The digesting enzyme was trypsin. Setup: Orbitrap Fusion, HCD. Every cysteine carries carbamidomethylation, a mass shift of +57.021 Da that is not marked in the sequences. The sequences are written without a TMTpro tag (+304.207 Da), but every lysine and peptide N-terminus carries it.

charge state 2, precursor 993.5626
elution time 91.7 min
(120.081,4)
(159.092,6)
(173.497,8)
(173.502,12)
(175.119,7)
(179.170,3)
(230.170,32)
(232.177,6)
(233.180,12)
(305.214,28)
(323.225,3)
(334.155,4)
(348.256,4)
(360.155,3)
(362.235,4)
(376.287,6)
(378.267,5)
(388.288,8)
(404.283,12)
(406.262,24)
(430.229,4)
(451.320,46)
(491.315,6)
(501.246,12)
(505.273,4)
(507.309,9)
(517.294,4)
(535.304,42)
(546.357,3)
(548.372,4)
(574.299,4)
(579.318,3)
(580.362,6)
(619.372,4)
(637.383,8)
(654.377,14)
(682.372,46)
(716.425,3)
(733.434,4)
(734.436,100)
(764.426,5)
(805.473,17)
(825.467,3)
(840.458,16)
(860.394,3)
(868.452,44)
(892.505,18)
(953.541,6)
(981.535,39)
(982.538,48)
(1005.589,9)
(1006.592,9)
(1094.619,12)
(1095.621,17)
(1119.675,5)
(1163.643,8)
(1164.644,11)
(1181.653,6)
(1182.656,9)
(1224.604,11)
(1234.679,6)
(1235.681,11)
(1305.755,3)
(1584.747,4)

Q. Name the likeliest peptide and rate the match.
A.
#1 TEFWLISAPGEK (confidence 0.99)

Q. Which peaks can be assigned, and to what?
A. 120.08 (imm F), 159.09 (imm W), 305.21 (intact tag), 334.16 (int. FW), 378.27 (a1), 406.26 (b1), 451.32 (y1), 507.31 (a2), 517.29 (b2-H2O), 535.30 (b2), 580.36 (y2), 619.37 (y3-H2O), 637.38 (y3), 654.38 (a3), 682.37 (b3), 716.43 (y4-H2O), 734.44 (y4), 805.47 (y5), 840.46 (a4), 868.45 (b4), 892.51 (y6), 953.54 (a5), 981.54 (b5), 982.54 (b5 isotope), 1005.59 (y7), 1006.59 (y7 isotope), 1094.62 (b6), 1095.62 (b6 isotope), 1163.64 (b7-H2O), 1164.64 (b7-H2O isotope), 1181.65 (b7), 1182.66 (b7 isotope), 1234.68 (b8-H2O)